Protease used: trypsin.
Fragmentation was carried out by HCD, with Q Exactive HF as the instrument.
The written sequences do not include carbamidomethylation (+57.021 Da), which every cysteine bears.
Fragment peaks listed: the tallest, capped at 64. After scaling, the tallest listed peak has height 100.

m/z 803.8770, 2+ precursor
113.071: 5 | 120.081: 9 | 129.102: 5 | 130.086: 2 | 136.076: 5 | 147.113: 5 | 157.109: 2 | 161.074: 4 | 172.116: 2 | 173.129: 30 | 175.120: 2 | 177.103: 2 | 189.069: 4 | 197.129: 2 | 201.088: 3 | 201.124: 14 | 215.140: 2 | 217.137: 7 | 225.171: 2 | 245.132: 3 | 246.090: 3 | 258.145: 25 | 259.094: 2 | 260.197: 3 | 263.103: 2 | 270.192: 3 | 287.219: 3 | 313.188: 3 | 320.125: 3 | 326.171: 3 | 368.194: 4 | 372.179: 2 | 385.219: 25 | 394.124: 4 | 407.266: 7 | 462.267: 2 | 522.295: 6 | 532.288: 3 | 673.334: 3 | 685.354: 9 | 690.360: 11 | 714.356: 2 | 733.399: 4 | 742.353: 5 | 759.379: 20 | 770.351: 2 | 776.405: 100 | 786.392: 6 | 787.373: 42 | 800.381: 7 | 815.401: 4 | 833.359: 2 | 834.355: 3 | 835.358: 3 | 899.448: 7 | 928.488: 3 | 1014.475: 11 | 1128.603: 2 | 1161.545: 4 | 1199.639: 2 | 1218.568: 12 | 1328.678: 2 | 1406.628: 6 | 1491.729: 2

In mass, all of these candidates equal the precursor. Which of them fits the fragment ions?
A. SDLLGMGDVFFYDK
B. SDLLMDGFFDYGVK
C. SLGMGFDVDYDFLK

Option C.

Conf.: 99%
Assignments: 173.129 [a2]; 258.145 [b3]; 201.124 [b2]; 1218.568 [y10]; 1014.475 [y8]; 120.081 [Imm-F]; 685.354 [y5]; 899.448 [y7]; 407.266 [y3]; 800.381 [y6]; 1406.628 [y12]; 522.295 [y4]; 147.113 [y1]; 129.102 [y1-H2O]; 136.076 [Imm-Y]; 1161.545 [y9]; 394.124 [int DYD]; 260.197 [y2]; 320.125 [int GFD]; 246.090 [int GMG]; 130.086 [y1-NH3]